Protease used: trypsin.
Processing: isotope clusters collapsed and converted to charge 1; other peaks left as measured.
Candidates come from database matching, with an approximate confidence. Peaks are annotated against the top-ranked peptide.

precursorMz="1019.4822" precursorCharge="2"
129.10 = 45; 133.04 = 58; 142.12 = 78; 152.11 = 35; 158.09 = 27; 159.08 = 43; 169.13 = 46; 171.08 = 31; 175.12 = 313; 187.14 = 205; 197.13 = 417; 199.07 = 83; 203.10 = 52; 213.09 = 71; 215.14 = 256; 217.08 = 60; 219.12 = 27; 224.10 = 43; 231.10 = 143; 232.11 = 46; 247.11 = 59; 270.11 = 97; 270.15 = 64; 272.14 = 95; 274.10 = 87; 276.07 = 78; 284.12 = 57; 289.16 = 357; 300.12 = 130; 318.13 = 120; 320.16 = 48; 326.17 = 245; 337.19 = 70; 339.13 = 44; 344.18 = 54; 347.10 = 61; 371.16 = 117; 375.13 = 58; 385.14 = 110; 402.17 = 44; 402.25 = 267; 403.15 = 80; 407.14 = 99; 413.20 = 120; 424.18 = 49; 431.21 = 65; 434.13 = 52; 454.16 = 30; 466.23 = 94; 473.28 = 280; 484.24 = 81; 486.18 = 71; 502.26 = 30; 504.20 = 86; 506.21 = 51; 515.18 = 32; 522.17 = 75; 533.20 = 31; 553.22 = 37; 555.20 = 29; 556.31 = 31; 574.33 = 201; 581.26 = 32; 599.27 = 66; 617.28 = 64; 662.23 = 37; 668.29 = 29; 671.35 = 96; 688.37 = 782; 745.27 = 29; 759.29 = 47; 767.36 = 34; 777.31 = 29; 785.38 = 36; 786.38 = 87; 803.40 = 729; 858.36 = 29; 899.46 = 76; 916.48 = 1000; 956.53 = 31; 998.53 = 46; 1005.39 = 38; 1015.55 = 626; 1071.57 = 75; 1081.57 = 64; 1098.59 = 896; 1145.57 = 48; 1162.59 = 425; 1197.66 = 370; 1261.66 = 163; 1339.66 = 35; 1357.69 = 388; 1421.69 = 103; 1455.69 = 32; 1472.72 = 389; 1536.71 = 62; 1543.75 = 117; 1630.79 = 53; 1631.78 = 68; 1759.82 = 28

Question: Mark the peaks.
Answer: y1 (175.12) | y2 (289.16) | y3 (402.25) | y4 (473.28) | y5 (574.33) | y6 (688.37) | y7 (803.40) | y8 (916.48) | y9 (1015.55) | y10 (1162.59) | y11 (1261.66) | y12 (1421.69) | y13 (1536.71) | b2 (215.14) | b3 (344.18) | b4 (431.21) | b5 (502.26) | b6 (617.28) | b7 (777.31) | y1-NH3 (158.09) | y2-NH3 (272.14) | y6-NH3 (671.35) | y7-H2O (785.38) | y7-NH3 (786.38) | y8-NH3 (899.46) | y9-NH3 (998.53) | y10-CH4SO (1098.59) | y10-NH3 (1145.57) | y11-CH4SO (1197.66) | y12-CH4SO (1357.69) | y13-CH4SO (1472.72) | y14-CH4SO (1543.75) | y15-CH4SO (1630.79) | y16-CH4SO (1759.82) | b2-H2O (197.13) | b3-H2O (326.17) | b4-H2O (413.20) | b5-H2O (484.24) | b6-H2O (599.27) | b8-H2O (858.36) | b9-H2O (1005.39) | a2 (187.14) | int(SA) (159.08) | int(ES-H2O) (199.07) | int(TE-CO) (203.10) | int(TE-H2O) (213.09) | int(ES) (217.08) | int(VM(ox)-CO) (219.12) | int(TE) (231.10) | int(VM(ox)) (247.11) | int(SAD) (274.10) | int(DC(cam)) (276.07) | int(TES-H2O) (300.12) | int(TES) (318.13) | int(ADC(cam)) (347.10) | int(DC(cam)V) (375.13) | int(DNTA) (402.17) | int(ESAD) (403.15) | int(C(cam)VM(ox)) (407.14) | int(SADC(cam)) (434.13) | int(C(cam)VM(ox)V) (506.21) | int(DC(cam)VM(ox)) (522.17) | immonium C(cam) (133.04)

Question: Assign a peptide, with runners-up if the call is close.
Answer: LTESADC(cam)VM(ox)VLDNTALNR
Certainty: almost certain, 99%
Next best: n/a

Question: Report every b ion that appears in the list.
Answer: b2, b3, b4, b5, b6 and b7.

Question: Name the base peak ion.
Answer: The peak at m/z 916.48 is the ion y8, which here means the last 8 residues (LDNTALNR), charge 1+.

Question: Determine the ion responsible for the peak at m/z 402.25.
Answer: The ion at m/z 402.25 is y3, corresponding to the last 3 residues (LNR), charge 1+.